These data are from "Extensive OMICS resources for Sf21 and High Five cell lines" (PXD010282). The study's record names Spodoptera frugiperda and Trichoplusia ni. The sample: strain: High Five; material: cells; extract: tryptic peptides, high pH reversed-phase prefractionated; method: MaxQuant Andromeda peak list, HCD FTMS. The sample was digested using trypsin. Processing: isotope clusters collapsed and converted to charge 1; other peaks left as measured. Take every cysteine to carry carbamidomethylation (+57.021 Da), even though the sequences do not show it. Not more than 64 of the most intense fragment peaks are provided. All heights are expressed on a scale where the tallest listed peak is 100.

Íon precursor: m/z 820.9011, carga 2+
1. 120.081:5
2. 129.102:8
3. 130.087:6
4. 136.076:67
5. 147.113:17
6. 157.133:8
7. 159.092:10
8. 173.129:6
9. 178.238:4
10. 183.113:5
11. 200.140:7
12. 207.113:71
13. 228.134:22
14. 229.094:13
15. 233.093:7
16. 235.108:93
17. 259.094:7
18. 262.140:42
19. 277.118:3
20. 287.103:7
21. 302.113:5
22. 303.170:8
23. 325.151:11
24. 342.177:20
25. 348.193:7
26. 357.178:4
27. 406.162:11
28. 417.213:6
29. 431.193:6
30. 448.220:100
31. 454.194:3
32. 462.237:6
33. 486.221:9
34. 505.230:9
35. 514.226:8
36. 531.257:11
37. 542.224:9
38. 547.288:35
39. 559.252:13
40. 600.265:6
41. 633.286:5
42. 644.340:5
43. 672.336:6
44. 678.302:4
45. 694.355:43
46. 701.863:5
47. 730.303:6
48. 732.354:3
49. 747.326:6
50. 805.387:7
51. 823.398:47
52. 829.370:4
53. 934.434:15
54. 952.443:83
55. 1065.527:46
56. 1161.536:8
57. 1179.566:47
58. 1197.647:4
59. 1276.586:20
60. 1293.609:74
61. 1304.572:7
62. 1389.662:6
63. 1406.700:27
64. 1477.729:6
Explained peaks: 448.220 is y3; 235.108 is b2; 952.443 is y7; 1293.609 is y10; 207.113 is a2; 136.076 is imm(Y); 1179.566 is y9; 823.398 is y6; 1065.527 is y8; 694.355 is y5; 262.140 is y2; 547.288 is y4; 1406.700 is y11; 228.134 is internal LN; 342.177 is internal LNN; 1276.586 is y10-NH3; 147.113 is y1; 934.434 is y7-H2O; 229.094 is internal NN; 559.252 is b5-NH3; 406.162 is internal EEF; 159.092 is imm(W); 486.221 is internal NLEE; 505.230 is internal EEFV; 129.102 is y1-H2O; 348.193 is b3; 200.140 is internal LN-CO; 805.387 is y6-H2O; 259.094 is internal EE; 431.193 is y3-NH3; 672.336 is b6-NH3; 1389.662 is y11-NH3; 130.087 is y1-NH3; 1477.729 is y12; 462.237 is b4; 302.113 is internal WD; 120.081 is imm(F); 357.178 is internal NLE; 277.118 is internal EF
First choice: YALNNLEEFVWDK, probability 99%
Modified residues: none
Formula: C77H109N17O23
Precursor mass error: -0.4 ppm
Matched intensity: 87%
Backbone bonds with an ion: 12 of 12
Taxon: Trichoplusia ni
Residues whose order the peaks leave open: none